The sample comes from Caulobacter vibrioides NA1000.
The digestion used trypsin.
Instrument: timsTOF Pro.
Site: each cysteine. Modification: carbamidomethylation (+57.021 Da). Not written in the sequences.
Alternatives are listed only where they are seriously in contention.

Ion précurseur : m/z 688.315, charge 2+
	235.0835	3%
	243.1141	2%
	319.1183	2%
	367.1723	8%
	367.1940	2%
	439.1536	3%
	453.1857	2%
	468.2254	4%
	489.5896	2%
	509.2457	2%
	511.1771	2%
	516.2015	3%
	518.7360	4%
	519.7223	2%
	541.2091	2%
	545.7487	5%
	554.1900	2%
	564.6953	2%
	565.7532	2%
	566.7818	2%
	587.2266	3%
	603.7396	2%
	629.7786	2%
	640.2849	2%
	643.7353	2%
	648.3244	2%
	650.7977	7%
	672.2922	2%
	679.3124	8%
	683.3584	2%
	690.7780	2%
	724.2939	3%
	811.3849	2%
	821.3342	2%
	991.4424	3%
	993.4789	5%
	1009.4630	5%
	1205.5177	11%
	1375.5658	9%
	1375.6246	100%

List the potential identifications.
VADADDHLATPGHG
How sure: confident

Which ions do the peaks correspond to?
367.17  y(4)+
439.15  int ADDH
468.23  y(5)+
545.75  y(11)++
587.23  b(6)+
629.78  y(13)-H2O++
650.80  b(13)++
679.31  prec-H2O++
724.29  b(7)+
991.44  b(10)-H2O+
1009.46  b(10)+
1205.52  y(12)+
1375.62  prec+

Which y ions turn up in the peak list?
y4, y5, y11 and y12.

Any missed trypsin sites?
No missed cleavages.